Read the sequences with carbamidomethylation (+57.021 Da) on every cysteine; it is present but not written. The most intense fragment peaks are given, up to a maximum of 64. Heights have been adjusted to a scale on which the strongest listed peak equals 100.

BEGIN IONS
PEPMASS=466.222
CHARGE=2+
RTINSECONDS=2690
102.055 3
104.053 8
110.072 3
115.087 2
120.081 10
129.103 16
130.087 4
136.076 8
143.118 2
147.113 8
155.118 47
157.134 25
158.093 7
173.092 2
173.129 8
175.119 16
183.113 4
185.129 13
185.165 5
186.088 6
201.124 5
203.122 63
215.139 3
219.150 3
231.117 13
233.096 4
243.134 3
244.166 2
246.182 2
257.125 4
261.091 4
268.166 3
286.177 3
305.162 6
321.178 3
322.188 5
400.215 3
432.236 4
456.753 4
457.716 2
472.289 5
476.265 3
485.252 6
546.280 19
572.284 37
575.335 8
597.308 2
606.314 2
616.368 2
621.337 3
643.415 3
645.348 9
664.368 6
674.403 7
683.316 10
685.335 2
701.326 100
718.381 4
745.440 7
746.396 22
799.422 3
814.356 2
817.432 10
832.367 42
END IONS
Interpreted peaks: y1 175.119, y2 322.188, y3 485.252, y4 572.284, y5 701.326, y6 832.367, b2 231.117, y1-NH3 158.093, y2-NH3 305.162, y5-H2O 683.316, y6-H2O 814.356, a2 203.122, internal-ME-CO 233.096, internal-ME 261.091, immonium E 102.055, immonium M 104.053, immonium F 120.081, immonium Y 136.076
Sequence: VMESYFR
Assignment confidence: 99%
Mods: none; Calculated monoisotopic mass: 930.4269 Da; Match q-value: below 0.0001
Another precursor seems to contribute: LATVNWAR (2+), giving b2 185.129, b3 286.177, y3 432.236, y4 546.280, y5 645.348, y6 746.396, y7 817.432

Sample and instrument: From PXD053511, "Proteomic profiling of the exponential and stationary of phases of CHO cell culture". Species sampled: Cricetulus griseus. The sample: strain: CHO-K1GS (non-antibody producing); material: cell pellet; medium: CD FortiCHO with 4 mM L-glutamine; treatment: cycloheximide before harvest; dose: 100 µg/ml for 5 min; time: 96 h (exponential phase). Cleaved with trypsin. Measured on Orbitrap Eclipse (HCD).